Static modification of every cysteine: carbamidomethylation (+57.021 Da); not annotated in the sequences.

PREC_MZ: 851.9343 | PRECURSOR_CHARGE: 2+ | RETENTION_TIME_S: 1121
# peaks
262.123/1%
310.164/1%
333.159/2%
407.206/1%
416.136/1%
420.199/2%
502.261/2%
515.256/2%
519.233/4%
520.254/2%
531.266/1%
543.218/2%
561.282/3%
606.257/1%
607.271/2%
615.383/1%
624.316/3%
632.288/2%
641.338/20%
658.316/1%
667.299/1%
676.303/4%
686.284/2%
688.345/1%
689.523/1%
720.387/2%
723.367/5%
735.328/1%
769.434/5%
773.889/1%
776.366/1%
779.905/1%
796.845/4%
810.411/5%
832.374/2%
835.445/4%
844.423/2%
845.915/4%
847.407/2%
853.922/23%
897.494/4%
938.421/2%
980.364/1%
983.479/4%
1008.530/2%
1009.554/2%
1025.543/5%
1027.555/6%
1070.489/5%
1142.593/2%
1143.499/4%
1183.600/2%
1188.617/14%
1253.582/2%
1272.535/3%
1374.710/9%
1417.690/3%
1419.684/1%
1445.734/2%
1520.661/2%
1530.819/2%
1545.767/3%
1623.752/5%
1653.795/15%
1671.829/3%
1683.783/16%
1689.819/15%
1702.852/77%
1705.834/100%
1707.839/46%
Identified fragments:
561.282	y_4+
676.303	y_5+ +N[Deamidated]
983.479	y_8+ +HAV
1070.489	y_9+ +S
1183.600	y_10+ +L
1417.690	y_12+ +YA
720.387	b_7+
1027.555	b_10+ +HAV
1142.593	b_11+ +N[Deamidated]
1419.684	b_13+ +NY
502.261	b_5-H2O+
1009.554	b_10-H2O+
1702.852	prec+
Interpretation: ATLYALSHAVN[Deamidated]NYHK
ID confidence: 0.70
Precursor neutral mass: 1701.854 Da

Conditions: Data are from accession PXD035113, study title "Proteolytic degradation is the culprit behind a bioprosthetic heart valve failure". Derived from Homo sapiens. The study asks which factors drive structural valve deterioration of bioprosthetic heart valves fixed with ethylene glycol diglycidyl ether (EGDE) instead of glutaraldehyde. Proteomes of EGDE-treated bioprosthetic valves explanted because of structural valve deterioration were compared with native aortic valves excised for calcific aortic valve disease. The protease here was trypsin. MS instrument: maXis.